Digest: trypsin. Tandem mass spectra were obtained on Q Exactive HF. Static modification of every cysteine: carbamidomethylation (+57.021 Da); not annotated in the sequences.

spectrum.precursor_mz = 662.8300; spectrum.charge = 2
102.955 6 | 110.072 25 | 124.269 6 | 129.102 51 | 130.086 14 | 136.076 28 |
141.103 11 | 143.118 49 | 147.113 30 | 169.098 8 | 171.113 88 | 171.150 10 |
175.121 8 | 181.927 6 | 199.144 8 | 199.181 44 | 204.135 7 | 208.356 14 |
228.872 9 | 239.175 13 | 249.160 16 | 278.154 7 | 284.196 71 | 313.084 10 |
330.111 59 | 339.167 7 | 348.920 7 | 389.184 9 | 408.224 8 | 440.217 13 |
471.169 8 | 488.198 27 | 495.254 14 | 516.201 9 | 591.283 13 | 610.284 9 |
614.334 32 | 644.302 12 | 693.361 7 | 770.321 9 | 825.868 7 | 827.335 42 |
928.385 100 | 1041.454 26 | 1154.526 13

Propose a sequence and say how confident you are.
AVLITGCDSGFGK
Match confidence: 99%

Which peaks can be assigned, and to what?
129.102 [y1-H2O], 130.086 [y1-NH3], 143.118 [a2], 147.113 [y1], 171.113 [b2], 204.135 [y2], 284.196 [b3], 408.224 [y4], 495.254 [y5], 610.284 [y6], 770.321 [y7], 827.335 [y8], 928.385 [y9]

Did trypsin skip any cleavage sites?
Missed sites: 0.

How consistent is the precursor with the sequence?
Theoretical m/z 662.8319; mass error -2.9 ppm.